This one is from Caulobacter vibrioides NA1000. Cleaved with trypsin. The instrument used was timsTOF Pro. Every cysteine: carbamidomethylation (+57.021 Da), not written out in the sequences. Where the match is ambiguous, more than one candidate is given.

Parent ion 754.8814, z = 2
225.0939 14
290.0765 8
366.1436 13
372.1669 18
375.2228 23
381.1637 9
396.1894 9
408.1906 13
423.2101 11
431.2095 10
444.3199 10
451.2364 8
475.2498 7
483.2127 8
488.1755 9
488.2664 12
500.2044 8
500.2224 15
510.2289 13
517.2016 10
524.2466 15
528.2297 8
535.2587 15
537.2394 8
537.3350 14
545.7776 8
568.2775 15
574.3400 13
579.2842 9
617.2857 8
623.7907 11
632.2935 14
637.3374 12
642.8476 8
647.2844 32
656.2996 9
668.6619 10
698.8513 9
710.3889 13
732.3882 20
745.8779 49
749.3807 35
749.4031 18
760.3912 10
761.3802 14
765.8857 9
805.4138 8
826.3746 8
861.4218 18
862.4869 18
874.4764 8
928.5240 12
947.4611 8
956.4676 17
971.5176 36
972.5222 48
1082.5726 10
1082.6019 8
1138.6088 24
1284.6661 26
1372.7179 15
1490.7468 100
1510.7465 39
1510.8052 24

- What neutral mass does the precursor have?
  From (m/z − 1.00728) × 2 we get 1507.748 Da.

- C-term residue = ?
  K (lysine).

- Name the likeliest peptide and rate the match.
  - HSFGAFLTICEVK (confidence 0.99)

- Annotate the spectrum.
  225.0939 (b2) | 372.1669 (b3) | 375.2228 (y3) | 431.2095 (b8++) | 500.2224 (b5) | 535.2587 (y4) | 632.2935 (b11++) | 642.8476 (y11++) | 647.2844 (b6) | 745.8779 (precursor-H2O++) | 749.3807 (y6) | 760.3912 (b7) | 861.4218 (b8) | 862.4869 (y7) | 1284.6661 (y11)

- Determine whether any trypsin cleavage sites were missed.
  It has none.